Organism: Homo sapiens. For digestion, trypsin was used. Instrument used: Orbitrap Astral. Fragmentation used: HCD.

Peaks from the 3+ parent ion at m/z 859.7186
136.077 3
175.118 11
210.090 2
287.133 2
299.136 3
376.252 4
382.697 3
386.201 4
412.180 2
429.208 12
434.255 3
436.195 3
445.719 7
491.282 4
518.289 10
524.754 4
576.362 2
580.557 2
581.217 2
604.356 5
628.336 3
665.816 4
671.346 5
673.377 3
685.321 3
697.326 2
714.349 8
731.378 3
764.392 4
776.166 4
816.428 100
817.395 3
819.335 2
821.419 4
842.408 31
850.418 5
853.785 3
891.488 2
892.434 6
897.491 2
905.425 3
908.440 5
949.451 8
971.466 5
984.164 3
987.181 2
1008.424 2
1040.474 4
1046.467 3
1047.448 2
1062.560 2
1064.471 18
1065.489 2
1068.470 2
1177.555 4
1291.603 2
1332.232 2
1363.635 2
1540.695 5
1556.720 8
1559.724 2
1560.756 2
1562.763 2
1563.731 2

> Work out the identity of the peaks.
y1 +R at 175.118 | y3 +C(cam)T at 436.195 | y8 at 892.434 | y9 +G at 949.451 | y10 +N(deam) at 1064.471 | y11 +I at 1177.555 | y12 +N at 1291.603 | b1 +(tmtpro)-E at 434.255 | b2 +G at 491.282 | b3 +I at 604.356 | b4 +C(cam) at 764.392 | b5 +G at 821.419 | b6 +S at 908.440 | b7 +C(cam) at 1068.470 | y3-NH3++ at 210.090 | y7-H2O at 817.395 | y10-H2O at 1046.467 | y10-NH3 at 1047.448 | a3 at 576.362 | a7 at 1040.474 | int. GNTL at 386.201

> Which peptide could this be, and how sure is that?
(tmtpro)-EGIC(cam)GSC(cam)AM(ox)NIN(deam)GGNTLAC(cam)TR [very high, 99%]

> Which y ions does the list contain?
y1, y3, y8, y9, y10, y11 and y12.

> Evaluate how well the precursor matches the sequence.
Expected m/z 859.7210; deviation -2.8 ppm.